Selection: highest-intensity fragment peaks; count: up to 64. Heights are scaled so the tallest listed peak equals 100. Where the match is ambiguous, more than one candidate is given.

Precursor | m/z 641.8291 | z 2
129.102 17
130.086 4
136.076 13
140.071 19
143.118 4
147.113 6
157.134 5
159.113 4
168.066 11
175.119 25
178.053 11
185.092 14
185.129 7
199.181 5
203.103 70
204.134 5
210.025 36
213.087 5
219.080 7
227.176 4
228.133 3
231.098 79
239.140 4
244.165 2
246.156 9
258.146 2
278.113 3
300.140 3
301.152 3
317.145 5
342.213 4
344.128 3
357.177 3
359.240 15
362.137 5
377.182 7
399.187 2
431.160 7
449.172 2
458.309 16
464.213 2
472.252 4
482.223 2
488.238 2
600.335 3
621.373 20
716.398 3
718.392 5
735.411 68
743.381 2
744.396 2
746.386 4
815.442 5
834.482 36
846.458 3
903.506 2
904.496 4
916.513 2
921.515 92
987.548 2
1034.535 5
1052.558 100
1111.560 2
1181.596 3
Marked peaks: 175.12 (y1) | 246.16 (y2) | 359.24 (y3) | 458.31 (y4) | 621.37 (y5) | 735.41 (y6) | 834.48 (y7) | 921.52 (y8) | 1052.56 (y9) | 1181.60 (y10) | 231.10 (b2) | 362.14 (b3) | 449.17 (b4) | 342.21 (y3-NH3) | 718.39 (y6-NH3) | 903.51 (y8-H2O) | 904.50 (y8-NH3) | 213.09 (b2-H2O) | 344.13 (b3-H2O) | 431.16 (b4-H2O) | 203.10 (a2) | 157.13 (int LA-CO) | 185.13 (int LA) | 219.08 (int MS) | 278.11 (int NY) | 301.15 (int SVN) | 377.18 (int VNY) | 464.21 (int SVNY) | 136.08 (imm. Y)
Likeliest peptide: TEMSVNYVLAR
P(correct): 99%
Not ruled out: n/a
Intensity explained: 75%
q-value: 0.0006
Source protein: NADH dehydrogenase (MELA_00379, A0A564ZFA3)
Residues: 494-504
Precursor neutral mass: 1281.644 Da

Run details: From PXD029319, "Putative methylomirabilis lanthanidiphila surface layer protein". The origin of the sample is Candidatus Methylomirabilis lanthanidiphila. Recorded for this sample: material: enriched S-layer patches from bioreactor enrichment culture; medium: nitrite mineral medium with methane; extract: S-layer enrichment (SDS boiling, ultracentrifugation). For digestion, trypsin was used. The experiment used Q Exactive as its mass spectrometer.